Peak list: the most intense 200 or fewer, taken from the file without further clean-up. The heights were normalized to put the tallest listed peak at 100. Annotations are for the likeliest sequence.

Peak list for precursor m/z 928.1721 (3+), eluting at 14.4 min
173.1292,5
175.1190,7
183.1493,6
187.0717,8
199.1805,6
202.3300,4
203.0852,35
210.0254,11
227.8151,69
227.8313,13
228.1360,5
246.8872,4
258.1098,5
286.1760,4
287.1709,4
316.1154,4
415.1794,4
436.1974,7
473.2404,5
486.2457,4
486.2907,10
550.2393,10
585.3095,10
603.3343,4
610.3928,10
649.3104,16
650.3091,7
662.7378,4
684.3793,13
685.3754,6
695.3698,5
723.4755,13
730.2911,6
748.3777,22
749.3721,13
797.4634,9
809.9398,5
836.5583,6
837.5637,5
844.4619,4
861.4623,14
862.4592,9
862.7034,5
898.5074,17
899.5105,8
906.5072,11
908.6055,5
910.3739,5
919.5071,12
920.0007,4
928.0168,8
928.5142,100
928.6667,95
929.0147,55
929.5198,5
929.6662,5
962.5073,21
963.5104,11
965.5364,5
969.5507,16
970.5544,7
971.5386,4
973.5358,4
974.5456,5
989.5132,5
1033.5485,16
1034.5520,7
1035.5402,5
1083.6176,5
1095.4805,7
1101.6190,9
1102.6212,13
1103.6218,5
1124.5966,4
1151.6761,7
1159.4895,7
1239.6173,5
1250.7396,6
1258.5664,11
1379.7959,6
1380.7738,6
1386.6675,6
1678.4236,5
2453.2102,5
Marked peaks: y1 175.12, internal GEA 258.11, internal LAT 286.18, b3 287.17, internal AED 316.12, internal AEDV 415.18, y3 436.20, y8-NH3^2 473.24, y4-CH4SO 486.25, y4 550.24, y5-CH4SO 585.31, b6 610.39, y5 649.31, y5 isotope 650.31, y6-CH4SO 684.38, b7 723.48, y6 748.38, y7-CH4SO 797.46, b16-H2O^2 809.94, b8 836.56, b8 isotope 837.56, y7 861.46, y7 isotope 862.46, y8-CH4SO 898.51, y8-CH4SO isotope 899.51, y8 962.51, y8 isotope 963.51, y9-CH4SO 969.55, y9-CH4SO isotope 970.55, y9 1033.55, y9 isotope 1034.55, b11 1151.68, b12 1250.74, b13 1379.80
Plausible peptides:
- TGKPLLIIAEDVEGEALATLVVNNM(ox)R (confident, 99%)
Mods: oxidation on M25
Mass error: -0.1 ppm
Share of listed intensity explained: 33%
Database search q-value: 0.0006
Order not fixed by the main ion series: T1-K3, P4-L6, A9-D11, G14-L17, N24-M25

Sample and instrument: Peptides were produced with trypsin as the protease. Note that the instrument was Orbitrap Exploris 240.